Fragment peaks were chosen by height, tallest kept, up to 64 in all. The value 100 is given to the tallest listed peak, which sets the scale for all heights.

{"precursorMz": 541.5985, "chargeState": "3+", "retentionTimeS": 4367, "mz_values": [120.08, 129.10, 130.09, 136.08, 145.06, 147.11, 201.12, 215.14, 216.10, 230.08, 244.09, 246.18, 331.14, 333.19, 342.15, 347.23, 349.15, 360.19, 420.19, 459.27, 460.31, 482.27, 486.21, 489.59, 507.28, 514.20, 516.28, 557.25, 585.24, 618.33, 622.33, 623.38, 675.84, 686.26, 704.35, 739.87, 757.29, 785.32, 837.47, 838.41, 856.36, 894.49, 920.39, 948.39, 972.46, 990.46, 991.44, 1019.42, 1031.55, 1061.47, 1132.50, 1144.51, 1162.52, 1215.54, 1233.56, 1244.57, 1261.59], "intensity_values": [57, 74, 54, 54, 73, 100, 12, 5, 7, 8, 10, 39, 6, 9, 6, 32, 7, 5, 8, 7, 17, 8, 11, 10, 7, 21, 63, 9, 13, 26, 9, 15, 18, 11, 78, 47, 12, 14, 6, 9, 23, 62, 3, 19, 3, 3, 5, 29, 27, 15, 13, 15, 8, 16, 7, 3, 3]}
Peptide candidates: {"GSAGDGFHGDVYLTVK": "very strong"}
Mods: none | Elemental formula: C72H107N19O24 | Theoretical neutral mass: 1621.7736 Da | Matched intensity: 73% | Bonds covered: 12 of 15 | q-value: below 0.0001 | Measured neutral mass: 1621.774 Da | Residues the ladder does not order: G1-S2, G6-F7, D10-V11
Annotated peaks: 147.11: y1, 246.18: y2, 347.23: y3, 460.31: y4, 623.38: y5, 837.47: y7, 894.49: y8, 1031.55: y9, 516.28: y9^2, 618.33: y11^2, 675.84: y12^2, 704.35: y13^2, 739.87: y14^2, 145.06: b2, 216.10: b3, 129.10: y1-H2O, 130.09: y1-NH3, 507.28: y9-H2O^2, 201.12: internal TV, 215.14: internal LT, 230.08: internal GDG, 244.09: internal AGD, 342.15: internal GFH, 120.08: immonium F, 136.08: immonium Y

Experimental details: Origin (species): Homo sapiens. Digestion enzyme: trypsin. Acquisition: HCD on Orbitrap Exploris 480.